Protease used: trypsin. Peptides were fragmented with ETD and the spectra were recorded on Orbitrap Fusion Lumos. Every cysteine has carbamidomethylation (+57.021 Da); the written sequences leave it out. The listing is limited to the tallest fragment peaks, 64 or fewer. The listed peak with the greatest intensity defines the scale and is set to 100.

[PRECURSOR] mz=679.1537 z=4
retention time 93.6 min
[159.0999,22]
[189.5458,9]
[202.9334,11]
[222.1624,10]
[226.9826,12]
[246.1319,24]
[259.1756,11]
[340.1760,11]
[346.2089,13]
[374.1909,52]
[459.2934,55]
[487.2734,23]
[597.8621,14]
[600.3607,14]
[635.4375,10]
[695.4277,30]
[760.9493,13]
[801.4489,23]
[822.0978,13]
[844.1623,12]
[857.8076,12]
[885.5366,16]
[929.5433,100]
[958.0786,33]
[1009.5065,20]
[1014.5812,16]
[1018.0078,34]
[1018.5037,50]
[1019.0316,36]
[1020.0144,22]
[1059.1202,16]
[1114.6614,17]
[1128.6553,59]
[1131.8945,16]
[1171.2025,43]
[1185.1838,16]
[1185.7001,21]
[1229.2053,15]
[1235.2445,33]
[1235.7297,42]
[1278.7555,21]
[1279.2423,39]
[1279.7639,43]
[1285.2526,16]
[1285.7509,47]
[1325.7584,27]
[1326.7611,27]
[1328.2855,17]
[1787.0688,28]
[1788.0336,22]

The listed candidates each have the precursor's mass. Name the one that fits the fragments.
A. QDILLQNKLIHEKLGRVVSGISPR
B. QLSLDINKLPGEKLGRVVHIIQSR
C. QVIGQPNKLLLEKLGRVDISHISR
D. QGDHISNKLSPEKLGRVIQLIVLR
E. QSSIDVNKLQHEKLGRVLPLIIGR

Candidate B.

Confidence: very strong, 99%
Peak labels: 929.54 c8+, 1128.66 z20++, 459.29 c4+, 374.19 z3+, 1285.75 z23++ M+1, 1171.20 c21++, 1235.24 c22++, 695.43 z12++, 1787.07 z16+H+, 1326.76 c12+ M+1, 1325.76 c12+, 246.13 z2+, 487.27 z4+, 801.45 c7+, 159.10 z1+, 1278.76 c23++, 1114.66 c20++, 1185.18 z21++, 1285.25 z23++, 1014.58 z18++, 600.36 z5+, 346.21 c3+, 259.18 c2+